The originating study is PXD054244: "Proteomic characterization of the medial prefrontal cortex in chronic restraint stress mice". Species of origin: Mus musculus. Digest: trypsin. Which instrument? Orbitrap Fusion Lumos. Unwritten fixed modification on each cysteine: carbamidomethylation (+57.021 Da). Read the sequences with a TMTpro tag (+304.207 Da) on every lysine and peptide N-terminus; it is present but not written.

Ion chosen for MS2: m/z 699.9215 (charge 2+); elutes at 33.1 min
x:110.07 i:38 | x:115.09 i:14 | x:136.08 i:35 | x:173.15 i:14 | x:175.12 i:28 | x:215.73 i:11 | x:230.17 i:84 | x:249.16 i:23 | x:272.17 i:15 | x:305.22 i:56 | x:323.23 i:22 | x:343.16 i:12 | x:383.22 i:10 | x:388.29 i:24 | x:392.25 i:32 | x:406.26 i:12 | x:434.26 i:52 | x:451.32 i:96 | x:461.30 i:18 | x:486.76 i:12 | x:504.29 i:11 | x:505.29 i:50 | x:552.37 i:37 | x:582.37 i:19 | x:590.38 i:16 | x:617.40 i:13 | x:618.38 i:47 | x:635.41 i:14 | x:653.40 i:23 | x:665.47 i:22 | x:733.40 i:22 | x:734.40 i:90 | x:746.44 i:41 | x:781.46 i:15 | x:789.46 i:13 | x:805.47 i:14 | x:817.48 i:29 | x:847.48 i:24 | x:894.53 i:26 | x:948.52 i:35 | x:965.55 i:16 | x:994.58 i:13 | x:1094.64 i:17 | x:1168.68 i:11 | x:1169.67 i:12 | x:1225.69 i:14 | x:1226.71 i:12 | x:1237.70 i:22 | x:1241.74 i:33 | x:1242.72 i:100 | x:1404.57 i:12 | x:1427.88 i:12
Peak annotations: whole tag = 305.22, a1 = 406.26, b1 = 434.26, y1 = 451.32, b2 = 505.29, y2 = 582.37, a3 = 590.38, b3 = 618.38, y3 = 653.40, b4 = 746.44, y4 = 781.46, b5 = 817.48, y5 = 894.53, b6 = 948.52
Proposed peptide: EALQAMK
Match confidence: 99%
Lower-ranked matches: nothing close
Mods: only the fixed ones | Elemental formula: C49[13C]14H109N11[15N]4O17S | Residues whose order the peaks leave open: none